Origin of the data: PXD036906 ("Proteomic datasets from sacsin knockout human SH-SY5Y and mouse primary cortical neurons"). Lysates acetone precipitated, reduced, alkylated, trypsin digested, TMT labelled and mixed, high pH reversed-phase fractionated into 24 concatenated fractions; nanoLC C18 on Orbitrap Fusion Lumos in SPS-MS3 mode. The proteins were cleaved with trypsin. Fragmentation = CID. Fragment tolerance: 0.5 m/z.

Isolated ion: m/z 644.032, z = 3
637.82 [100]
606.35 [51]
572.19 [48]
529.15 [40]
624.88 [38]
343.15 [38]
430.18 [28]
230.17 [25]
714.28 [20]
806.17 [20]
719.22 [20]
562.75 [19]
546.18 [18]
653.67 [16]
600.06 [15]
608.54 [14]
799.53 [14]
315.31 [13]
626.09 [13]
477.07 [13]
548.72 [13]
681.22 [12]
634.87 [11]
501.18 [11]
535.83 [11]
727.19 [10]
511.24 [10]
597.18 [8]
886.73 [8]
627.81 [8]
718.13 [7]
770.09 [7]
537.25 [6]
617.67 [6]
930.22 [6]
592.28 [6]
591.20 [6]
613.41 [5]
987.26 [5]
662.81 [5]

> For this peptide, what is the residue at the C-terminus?
K (lysine).

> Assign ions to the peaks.
y2 (477.07); y4 (719.22); y5 (806.17); y6 3+ (315.31); b2 (430.18); b3 (529.15); b5 (770.09); b6 (930.22); b7 (987.26); b8 2+ (562.75); b10 2+ (662.81); b11 2+ (727.19); b3-H2O (511.24); b9-H2O 2+ (597.18); b10-H2O 2+ (653.67); b11-H2O 2+ (718.13); b9 2+ or y3 (606.35)

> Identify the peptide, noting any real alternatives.
(tmt)-TVVQLC(cam)GHSLETK(tmt), 99%

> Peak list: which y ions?
y2, y4, y5 and y6.

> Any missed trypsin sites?
It has none.